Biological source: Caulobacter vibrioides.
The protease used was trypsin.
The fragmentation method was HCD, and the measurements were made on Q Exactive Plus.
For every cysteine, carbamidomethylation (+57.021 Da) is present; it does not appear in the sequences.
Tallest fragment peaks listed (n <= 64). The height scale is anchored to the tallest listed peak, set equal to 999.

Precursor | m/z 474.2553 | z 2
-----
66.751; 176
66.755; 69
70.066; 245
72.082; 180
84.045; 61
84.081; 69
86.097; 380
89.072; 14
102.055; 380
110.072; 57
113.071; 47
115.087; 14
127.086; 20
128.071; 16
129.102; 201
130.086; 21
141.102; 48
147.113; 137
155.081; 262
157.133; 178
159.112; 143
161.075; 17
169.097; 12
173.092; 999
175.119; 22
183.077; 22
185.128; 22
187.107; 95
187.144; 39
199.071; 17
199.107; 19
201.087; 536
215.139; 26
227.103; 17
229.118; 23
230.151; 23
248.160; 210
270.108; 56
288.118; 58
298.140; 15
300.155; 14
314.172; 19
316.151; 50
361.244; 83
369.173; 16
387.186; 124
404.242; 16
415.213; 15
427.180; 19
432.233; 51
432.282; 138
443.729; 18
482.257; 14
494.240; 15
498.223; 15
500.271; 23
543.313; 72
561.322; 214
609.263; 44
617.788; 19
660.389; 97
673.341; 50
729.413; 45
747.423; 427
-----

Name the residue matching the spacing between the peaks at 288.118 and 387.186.
Gap of 99.068 observed, consistent with residue mass 99.068 for valine (V).

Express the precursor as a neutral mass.
It is 946.496 Da, since (m/z − 1.00728) × 2 gives that value.

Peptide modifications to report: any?
No modification to report.

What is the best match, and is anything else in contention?
AESVEALTK (99%)

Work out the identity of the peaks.
147.113 -> y1 | 248.160 -> y2 | 361.244 -> y3 | 432.282 -> y4 | 561.322 -> y5 | 660.389 -> y6 | 747.423 -> y7 | 201.087 -> b2 | 288.118 -> b3 | 387.186 -> b4 | 129.102 -> y1-H2O | 130.086 -> y1-NH3 | 230.151 -> y2-H2O | 543.313 -> y5-H2O | 729.413 -> y7-H2O | 183.077 -> b2-H2O | 270.108 -> b3-H2O | 369.173 -> b4-H2O | 498.223 -> b5-H2O | 173.092 -> a2 | 157.133 -> int. AL-CO | 159.112 -> int. SV-CO | 169.097 -> int. SV-H2O | 185.128 -> int. AL | 187.107 -> int. SV | 187.144 -> int. LT-CO | 215.139 -> int. LT | 229.118 -> int. VE | 298.140 -> int. ESV-H2O | 300.155 -> int. VEA | 314.172 -> int. EAL | 316.151 -> int. ESV | 72.082 -> Imm-V | 84.045 -> Imm-E-H2O | 84.081 -> Imm-K-NH3 | 86.097 -> Imm-L/I | 102.055 -> Imm-E

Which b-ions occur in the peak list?
b2, b3 and b4.

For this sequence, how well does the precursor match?
Compared with the calculated m/z (474.2558), the error amounts to -1.1 ppm.